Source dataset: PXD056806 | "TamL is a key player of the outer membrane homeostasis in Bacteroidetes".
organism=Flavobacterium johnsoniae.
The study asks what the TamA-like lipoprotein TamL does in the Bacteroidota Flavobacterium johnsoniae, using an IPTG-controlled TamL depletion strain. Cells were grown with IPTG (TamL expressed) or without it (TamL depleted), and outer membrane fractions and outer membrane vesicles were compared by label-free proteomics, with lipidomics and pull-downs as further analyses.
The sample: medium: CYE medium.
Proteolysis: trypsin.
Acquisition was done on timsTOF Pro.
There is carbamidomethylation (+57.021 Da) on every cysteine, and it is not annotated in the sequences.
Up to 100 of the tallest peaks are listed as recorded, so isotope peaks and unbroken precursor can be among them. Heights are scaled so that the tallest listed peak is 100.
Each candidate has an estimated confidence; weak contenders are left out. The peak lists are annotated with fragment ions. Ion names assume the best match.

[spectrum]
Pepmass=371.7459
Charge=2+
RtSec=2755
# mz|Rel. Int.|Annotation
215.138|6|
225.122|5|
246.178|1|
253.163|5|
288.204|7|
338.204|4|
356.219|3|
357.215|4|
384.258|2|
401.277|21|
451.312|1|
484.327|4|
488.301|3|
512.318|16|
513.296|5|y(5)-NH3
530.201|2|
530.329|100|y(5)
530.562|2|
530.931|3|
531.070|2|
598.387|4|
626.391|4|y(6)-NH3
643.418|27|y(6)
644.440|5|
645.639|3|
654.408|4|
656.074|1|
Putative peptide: VIINVGK
Match probability: 0.75
Alternatives: -